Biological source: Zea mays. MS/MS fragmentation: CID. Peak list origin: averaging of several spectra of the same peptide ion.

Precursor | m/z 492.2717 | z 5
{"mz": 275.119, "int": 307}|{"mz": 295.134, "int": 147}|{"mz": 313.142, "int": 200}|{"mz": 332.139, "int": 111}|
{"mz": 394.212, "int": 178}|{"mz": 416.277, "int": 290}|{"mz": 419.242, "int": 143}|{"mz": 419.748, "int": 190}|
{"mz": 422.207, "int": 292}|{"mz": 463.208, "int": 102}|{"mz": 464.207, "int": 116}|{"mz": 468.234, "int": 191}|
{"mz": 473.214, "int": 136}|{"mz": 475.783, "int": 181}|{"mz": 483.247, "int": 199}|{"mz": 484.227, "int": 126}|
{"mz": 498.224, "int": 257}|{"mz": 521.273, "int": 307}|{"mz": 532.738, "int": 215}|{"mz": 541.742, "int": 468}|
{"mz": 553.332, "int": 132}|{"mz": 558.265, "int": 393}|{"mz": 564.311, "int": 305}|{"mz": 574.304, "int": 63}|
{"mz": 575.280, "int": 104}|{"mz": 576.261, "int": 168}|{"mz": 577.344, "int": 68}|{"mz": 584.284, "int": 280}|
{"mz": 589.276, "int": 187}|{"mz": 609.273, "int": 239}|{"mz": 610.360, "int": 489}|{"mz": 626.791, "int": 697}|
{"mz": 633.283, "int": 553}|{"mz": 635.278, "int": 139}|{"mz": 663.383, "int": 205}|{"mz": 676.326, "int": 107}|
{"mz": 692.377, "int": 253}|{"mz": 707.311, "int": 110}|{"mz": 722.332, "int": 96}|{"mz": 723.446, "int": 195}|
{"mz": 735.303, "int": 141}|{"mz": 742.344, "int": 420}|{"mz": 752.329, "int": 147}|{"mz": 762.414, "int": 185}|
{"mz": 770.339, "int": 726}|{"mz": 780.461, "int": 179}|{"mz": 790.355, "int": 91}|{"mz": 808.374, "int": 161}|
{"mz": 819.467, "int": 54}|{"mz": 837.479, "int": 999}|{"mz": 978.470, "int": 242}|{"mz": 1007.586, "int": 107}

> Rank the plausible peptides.
HHGMLGHPGASLGVVGLGGLGHVAVK - firm, 99%

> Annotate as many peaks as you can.
* 416.277 = y4
* 553.332 = y5
* 610.360 = y6
* 723.446 = y7
* 780.461 = y8
* 837.479 = y9
* 419.242 = y9++
* 475.783 = y10++
* 1007.586 = y11
* 275.119 = b2
* 332.139 = b3
* 576.261 = b5
* 633.283 = b6
* 770.339 = b7
* 498.224 = b10++
* 541.742 = b11++
* 626.791 = b13++
* 676.326 = b14++
* 752.329 = b7-H2O
* 532.738 = b11-H2O++
* 589.276 = b12-H2O++
* 742.344 = a7
* 313.142 = PGAS internal
* 483.247 = PGASLG internal

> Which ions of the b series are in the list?
b2, b3, b5, b6, b7, b10, b11, b13 and b14.

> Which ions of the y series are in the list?
y4, y5, y6, y7, y8, y9, y10 and y11.

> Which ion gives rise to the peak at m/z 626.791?
Identity of m/z 626.791: b13++ - the first 13 residues (HHGMLGHPGASLG), charge 2+.